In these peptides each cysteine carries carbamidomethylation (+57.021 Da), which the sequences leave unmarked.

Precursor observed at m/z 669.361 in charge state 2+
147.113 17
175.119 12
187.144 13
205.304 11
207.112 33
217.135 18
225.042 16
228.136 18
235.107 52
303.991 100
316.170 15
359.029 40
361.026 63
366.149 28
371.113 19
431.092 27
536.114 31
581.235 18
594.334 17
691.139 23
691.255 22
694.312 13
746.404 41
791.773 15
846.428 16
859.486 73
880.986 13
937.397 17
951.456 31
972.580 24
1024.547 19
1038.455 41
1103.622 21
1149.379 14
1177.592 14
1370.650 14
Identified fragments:
y1: 147.113
a2: 207.112
b2: 235.107
internal-AML: 316.170
b3: 366.149
y7: 746.404
y8: 859.486
y9: 972.580
y10: 1103.622
Potential peptides: {"YAMLIENGVVTK": "probable, 90%"}
Modified residues: none | Formula: C60H100N14O18S | Monoisotopic mass: 1336.7061 Da | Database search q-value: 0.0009 | Protein match: Peroxiredoxin-5 (prdx5, Q502C8) | Measured neutral mass: 1336.707 Da | Residues the ladder does not order: Y1-A2, E6-T11

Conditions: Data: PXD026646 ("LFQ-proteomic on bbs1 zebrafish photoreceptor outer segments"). The origin of the sample is Danio rerio. Conditions of this sample: material: photoreceptor outer segments (retina); genotype: bbs1 knockout; time: adult, 5 months; extract: sucrose gradient enriched outer segments. The digest was prepared with trypsin. Instrument and fragmentation method: Q Exactive HF, HCD.